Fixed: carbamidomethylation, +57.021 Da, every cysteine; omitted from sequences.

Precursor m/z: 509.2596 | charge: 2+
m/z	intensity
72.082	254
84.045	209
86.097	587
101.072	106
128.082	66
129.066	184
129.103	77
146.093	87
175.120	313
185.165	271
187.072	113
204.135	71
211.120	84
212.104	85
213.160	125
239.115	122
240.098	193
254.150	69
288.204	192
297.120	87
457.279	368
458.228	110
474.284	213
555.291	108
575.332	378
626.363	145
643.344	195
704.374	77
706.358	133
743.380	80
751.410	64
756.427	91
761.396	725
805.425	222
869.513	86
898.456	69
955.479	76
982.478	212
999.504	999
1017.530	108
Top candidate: QQGETWLR (confidence 99%)
Formula: C44H68N14O14
Calculated monoisotopic mass: 1016.5039 Da
Share of listed intensity explained: 42%
Backbone bonds with an ion: 6 of 7
Protein: UDP-N-acetylmuramoylalanine--D-glutamate ligase (murD, A0A7H8U8Y2)
Position in protein: 243-250
Neutral mass: 1016.505 Da
Order not shown by the fragments: none
Peak labels: imm. E-H2O = 84.05, imm. L/I = 86.10, a1 = 101.07, y1 = 175.12, b2-H2O = 239.12, b2-NH3 = 240.10, y2 = 288.20, b3-NH3 = 297.12, y3 = 474.28, y4 = 575.33, y5 = 704.37, y6-H2O = 743.38, y6 = 761.40

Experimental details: Sample: Enterobacter cloacae. Sample details: strain: ATCC 23355; material: cell lysate; extract: streptavidin enrichment of click-labelled proteins. Digestion of the proteins employed trypsin. The peptides were measured on Q Exactive Plus. These are deconvoluted peaks, so an ion of higher charge, the precursor included, can appear at its 1+ m/z.